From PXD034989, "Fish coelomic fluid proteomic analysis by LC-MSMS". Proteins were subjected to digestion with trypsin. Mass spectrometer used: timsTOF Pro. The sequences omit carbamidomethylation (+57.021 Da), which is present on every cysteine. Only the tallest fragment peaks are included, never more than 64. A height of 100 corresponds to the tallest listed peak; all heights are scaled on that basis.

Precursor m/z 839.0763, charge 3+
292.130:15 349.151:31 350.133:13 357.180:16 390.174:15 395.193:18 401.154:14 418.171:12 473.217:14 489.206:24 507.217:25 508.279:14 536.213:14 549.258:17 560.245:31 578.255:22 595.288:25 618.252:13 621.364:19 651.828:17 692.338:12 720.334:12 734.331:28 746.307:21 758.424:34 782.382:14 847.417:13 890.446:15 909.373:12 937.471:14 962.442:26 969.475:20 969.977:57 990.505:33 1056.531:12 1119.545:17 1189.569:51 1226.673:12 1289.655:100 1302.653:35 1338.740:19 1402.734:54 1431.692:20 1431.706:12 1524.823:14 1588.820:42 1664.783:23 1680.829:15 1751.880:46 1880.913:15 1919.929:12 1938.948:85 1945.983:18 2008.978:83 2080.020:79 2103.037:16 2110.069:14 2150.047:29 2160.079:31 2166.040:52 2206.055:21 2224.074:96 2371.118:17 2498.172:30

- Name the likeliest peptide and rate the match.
  * SGFGSAAGEYWLGLETMHLLTM(+15.99)K, probability 99%

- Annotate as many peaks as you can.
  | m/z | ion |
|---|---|
| 292.130 | b(3) |
| 349.151 | b(4) |
| 350.133 | int GEY |
| 395.193 | y(3) |
| 418.171 | b(5)-H2O |
| 489.206 | b(6)-H2O |
| 507.217 | b(6) |
| 508.279 | y(4) |
| 536.213 | int GEYW |
| 560.245 | b(7)-H2O |
| 578.255 | b(7) |
| 621.364 | y(5) |
| 746.307 | b(9)-H2O |
| 758.424 | y(6) |
| 909.373 | b(10)-H2O |
| 937.471 | y(16)-CH4SO^2 |
| 969.475 | y(16)^2 |
| 990.505 | y(8) |
| 1119.545 | y(9) |
| 1289.655 | y(11) |
| 1338.740 | y(12)-CH4SO |
| 1402.734 | y(12) |
| 1524.823 | y(13)-CH4SO |
| 1588.820 | y(13) |
| 1751.880 | y(14) |
| 1880.913 | y(15) |
| 1919.929 | y(16)-H2O |
| 2008.978 | y(17) |
| 2080.020 | y(18) |
| 2150.047 | y(19)-NH3 |
| 2160.079 | y(20)-CH4SO |
| 2206.055 | y(20)-H2O |
| 2224.074 | y(20) |
| 2371.118 | y(21) |

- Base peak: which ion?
  Assignment for m/z 1289.655: y(11), i.e. the last 11 residues (GLETMHLLTMK), charge 1+.

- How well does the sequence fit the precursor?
  The m/z calculates to 839.0714, so the error is +5.9 ppm.

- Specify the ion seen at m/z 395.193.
  Peak m/z 395.193 -> y(3): the last 3 residues (TMK), charge 1+.

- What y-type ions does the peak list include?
  y3, y4, y5, y6, y8, y9, y11, y12, y13, y14, y15, y16, y17, y18, y20 and y21.